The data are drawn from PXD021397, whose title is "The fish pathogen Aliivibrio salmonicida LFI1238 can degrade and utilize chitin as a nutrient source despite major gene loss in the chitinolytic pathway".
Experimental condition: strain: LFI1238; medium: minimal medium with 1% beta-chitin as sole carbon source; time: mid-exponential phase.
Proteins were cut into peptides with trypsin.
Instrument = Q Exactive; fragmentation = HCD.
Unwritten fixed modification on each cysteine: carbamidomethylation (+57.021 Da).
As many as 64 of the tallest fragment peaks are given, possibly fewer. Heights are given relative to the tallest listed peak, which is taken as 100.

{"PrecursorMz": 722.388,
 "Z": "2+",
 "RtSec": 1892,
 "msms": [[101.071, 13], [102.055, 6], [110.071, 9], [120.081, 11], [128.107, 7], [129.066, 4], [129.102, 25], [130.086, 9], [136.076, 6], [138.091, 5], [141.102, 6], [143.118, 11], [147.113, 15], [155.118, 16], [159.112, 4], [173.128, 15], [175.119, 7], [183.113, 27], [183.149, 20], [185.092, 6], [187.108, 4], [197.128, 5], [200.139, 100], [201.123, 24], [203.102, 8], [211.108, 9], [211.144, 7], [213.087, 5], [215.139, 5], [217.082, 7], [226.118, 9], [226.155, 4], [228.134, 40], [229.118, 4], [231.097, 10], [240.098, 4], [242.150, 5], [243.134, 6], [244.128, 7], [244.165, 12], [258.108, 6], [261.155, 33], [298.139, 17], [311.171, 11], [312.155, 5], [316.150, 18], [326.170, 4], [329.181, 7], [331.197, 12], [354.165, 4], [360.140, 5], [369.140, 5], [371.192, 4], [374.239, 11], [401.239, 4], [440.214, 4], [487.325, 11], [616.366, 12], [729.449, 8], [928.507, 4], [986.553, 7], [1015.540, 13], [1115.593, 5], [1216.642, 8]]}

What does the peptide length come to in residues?
12 residues.

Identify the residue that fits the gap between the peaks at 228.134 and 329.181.
Subtraction gives 101.047, which matches the residue mass of threonine (T) (101.048).

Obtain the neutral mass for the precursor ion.
Applying (m/z − 1.00728) × 2 yields 1442.761 Da.

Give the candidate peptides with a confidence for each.
NLTEEQIELINK
Confidence in the match: 0.99

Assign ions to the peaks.
imm. Q 101.071
imm. E 102.055
y1-H2O 129.102
y1-NH3 130.086
y1 147.113
LT-H2O internal 197.128
a2 200.139
TE-CO internal 203.102
b2-NH3 211.108
TE-H2O internal 213.087
LT internal 215.139
b2 228.134
TE internal 231.097
EQ-H2O internal 240.098
QI internal 242.150
IE internal 243.134
y2-NH3 244.128
EQ internal 258.108
y2 261.155
b3-H2O 311.171
b3-NH3 312.155
b3 329.181
TEE internal 360.140
EQI internal 371.192
y3 374.239
b4-H2O 440.214
y4 487.325
y5 616.366
y6 729.449
y8 986.553
y9 1115.593
y10 1216.642

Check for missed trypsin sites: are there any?
No, none.